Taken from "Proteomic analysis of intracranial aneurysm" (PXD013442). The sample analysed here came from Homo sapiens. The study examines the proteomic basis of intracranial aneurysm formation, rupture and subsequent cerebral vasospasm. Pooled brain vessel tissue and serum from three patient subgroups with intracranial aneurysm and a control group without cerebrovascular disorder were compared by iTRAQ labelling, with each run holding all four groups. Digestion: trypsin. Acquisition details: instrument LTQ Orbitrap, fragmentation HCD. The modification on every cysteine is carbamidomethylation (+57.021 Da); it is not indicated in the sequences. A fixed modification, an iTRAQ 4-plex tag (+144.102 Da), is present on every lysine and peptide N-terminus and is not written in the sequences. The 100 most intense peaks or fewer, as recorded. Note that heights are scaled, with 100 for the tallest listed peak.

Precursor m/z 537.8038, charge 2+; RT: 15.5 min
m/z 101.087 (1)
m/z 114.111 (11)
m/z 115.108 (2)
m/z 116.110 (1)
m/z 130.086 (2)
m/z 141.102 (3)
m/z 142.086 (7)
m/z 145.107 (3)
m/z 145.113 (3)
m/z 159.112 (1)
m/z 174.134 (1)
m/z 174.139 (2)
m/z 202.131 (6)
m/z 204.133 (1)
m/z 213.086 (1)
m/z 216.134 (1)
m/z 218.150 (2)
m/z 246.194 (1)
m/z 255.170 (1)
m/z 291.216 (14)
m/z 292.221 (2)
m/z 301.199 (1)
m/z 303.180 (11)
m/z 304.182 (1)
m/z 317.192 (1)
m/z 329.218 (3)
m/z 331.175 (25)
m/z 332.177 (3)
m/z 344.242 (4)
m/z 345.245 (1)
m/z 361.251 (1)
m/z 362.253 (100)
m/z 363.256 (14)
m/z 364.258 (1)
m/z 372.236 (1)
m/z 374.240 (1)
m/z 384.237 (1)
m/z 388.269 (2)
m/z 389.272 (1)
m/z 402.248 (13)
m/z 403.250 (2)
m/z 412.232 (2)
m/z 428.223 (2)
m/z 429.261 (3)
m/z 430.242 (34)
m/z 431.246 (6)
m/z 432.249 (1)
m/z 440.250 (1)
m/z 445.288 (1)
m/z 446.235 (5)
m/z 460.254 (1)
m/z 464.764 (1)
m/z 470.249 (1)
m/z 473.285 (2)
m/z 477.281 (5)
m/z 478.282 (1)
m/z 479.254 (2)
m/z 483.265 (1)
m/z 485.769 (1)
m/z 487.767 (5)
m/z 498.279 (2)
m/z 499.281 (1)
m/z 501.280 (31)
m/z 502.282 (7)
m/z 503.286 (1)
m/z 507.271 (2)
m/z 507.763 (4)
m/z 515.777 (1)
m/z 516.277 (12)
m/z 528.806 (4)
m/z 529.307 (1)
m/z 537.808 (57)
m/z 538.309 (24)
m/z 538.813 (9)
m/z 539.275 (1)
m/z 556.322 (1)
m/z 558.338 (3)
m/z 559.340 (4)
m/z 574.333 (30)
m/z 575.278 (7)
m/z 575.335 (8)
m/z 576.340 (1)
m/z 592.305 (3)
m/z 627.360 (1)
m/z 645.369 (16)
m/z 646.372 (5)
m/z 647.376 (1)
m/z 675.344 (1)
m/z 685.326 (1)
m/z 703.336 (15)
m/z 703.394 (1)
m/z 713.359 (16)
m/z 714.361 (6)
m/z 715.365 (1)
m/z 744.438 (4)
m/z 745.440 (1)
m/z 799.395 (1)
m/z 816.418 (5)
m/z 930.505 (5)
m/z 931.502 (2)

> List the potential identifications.
GEVAPDAK
Est. probability: 0.99

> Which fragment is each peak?
291.22 [y1 +K], 362.25 [y2 +A], 477.28 [y3 +D], 574.33 [y4 +P], 645.37 [y5 +A], 744.44 [y6 +V], 202.13 [b1 +G], 331.18 [b2 +E], 430.24 [b3 +V], 501.28 [b4 +A], 713.36 [b6 +PD], 344.24 [y2-H2O], 460.25 [y3-NH3], 556.32 [y4-H2O], 627.36 [y5-H2O], 412.23 [b3-H2O], 483.27 [b4-H2O], 174.13 [a1], 303.18 [a2], 402.25 [a3], 473.29 [a4], 528.81 [parent-H2O^2], 537.81 [parent^2], 213.09 [internal PD], 114.11 [tag reporter], 115.11 [tag reporter], 116.11 [tag reporter], 292.22 [y1 isotope], 304.18 [a2 isotope], 332.18 [b2 isotope], 345.25 [y2-H2O isotope], 363.26 [y2 isotope], 364.26 [y2 2nd isotope], 403.25 [a3 isotope], 431.25 [b3 isotope], 432.25 [b3 2nd isotope], 478.28 [y3 isotope], 502.28 [b4 isotope], 503.29 [b4 2nd isotope], 529.31 [parent-H2O^2 isotope], 538.31 [parent^2 isotope], 538.81 [parent^2 2nd isotope], 575.34 [y4 isotope], 576.34 [y4 2nd isotope], 646.37 [y5 isotope], 647.38 [y5 2nd isotope], 714.36 [b6 isotope], 715.37 [b6 2nd isotope], 745.44 [y6 isotope]

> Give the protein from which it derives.
Galectin-1 (LGALS1, P09382), residues 22 to 29.